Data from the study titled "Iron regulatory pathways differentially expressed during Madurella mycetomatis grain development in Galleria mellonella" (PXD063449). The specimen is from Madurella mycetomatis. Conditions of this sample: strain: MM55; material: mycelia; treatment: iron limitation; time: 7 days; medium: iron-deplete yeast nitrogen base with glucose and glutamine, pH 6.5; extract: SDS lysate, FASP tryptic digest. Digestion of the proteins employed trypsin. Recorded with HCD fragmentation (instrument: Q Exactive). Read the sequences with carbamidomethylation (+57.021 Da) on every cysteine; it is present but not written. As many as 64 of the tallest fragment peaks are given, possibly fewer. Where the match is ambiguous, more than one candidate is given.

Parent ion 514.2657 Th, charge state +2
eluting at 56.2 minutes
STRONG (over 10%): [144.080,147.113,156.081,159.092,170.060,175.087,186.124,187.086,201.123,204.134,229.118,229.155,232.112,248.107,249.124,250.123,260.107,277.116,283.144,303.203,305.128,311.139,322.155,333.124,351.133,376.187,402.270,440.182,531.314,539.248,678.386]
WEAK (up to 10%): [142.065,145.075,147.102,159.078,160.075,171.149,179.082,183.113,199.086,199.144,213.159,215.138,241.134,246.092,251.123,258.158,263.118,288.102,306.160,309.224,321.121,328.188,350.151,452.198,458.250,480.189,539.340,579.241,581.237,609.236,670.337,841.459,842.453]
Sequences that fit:
* WYFEVVGK - very high
Mods: none; Calculated mass: 1026.5175 Da; Precursor mass error: -0.6 ppm; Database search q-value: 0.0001; From protein: Acetyl-coenzyme A synthetase (MMYC01_200730, A0A175WGR3); Protein positions: 402-409; Species: Madurella mycetomatis; Precursor neutral mass: 1026.517 Da; Order taken from the database: none
Annotation: y1 (147.113); Imm-W (159.092); y2-H2O (186.124); y2 (204.134); y3 (303.203); a2 (322.155); internal EVV (328.188); b2 (350.151); internal FEV (376.187); y4 (402.270); internal YFE (440.182); y5 (531.314); internal YFEV (539.248); y6 (678.386); y7 (841.459)